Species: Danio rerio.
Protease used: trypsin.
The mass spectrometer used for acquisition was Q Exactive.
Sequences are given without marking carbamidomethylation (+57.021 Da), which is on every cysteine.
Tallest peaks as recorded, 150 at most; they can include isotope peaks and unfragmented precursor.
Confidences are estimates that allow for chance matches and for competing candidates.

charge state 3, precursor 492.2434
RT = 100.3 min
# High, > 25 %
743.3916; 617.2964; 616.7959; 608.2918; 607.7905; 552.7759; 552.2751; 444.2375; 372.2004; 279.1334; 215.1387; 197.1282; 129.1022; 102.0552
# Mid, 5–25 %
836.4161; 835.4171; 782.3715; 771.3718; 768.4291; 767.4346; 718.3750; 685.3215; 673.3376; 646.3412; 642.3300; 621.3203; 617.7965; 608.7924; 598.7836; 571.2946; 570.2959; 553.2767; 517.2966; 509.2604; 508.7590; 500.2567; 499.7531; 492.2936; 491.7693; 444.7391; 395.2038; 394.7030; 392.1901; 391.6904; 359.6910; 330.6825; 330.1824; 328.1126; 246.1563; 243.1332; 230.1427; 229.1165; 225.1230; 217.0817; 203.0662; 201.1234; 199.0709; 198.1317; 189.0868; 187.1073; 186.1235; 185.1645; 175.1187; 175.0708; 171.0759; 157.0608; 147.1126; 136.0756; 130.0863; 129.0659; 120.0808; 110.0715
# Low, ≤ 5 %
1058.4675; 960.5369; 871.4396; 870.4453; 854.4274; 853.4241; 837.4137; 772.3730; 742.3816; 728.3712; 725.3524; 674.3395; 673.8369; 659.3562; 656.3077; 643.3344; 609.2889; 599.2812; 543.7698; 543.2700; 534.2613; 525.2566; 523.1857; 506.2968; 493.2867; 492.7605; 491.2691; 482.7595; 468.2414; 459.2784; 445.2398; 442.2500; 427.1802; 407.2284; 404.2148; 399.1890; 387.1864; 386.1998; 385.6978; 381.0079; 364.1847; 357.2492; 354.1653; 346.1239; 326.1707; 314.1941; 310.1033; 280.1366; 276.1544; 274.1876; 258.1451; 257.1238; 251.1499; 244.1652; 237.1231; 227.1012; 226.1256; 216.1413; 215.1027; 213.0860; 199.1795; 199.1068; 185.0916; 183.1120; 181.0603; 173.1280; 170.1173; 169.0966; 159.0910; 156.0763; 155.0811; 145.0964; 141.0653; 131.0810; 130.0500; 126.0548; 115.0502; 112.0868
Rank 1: ELESEVEAEQRR
ID confidence: 99%
Modifications: none | Chemical formula: C59H99N19O25 | Error: +1.6 ppm | Explained intensity: 56% | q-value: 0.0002 | Measured neutral mass: 1473.708 Da
Fragment matches:
175.1187 → y1
459.2784 → y3
230.1427 → y3++
659.3562 → y5
330.1824 → y5++
394.7030 → y6++
444.2375 → y7++
508.7590 → y8++
552.2751 → y9++
616.7959 → y10++
673.3376 → y11++
243.1332 → b2
314.1941 → y2-NH3
442.2500 → y3-NH3
642.3300 → y5-NH3
771.3718 → y6-NH3
385.6978 → y6-H2O++
870.4453 → y7-NH3
499.7531 → y8-H2O++
543.2700 → y9-H2O++
607.7905 → y10-H2O++
225.1230 → b2-H2O
354.1653 → b3-H2O
102.0552 → a1
215.1387 → a2
189.0868 → int. ES-CO
199.0709 → int. ES-H2O
201.1234 → int. EV-CO
217.0817 → int. ES
229.1165 → int. EV
328.1126 → int. ESE-H2O
346.1239 → int. ESE
112.0868 → imm R-NH3
216.1413 → a2 iso1
226.1256 → b2-H2O iso1
330.6825 → y5++ iso1
386.1998 → y6-H2O++ iso1
395.2038 → y6++ iso1
444.7391 → y7++ iso1
445.2398 → y7++ iso2
500.2567 → y8-H2O++ iso1
509.2604 → y8++ iso1
543.7698 → y9-H2O++ iso1
552.7759 → y9++ iso1
553.2767 → y9++ iso2
608.2918 → y10-H2O++ iso1
608.7924 → y10-H2O++ iso2
609.2889 → y10-H2O++ iso3
617.2964 → y10++ iso1
617.7965 → y10++ iso2
643.3344 → y5-NH3 iso1
673.8369 → y11++ iso1
674.3395 → y11++ iso2
772.3730 → y6-NH3 iso1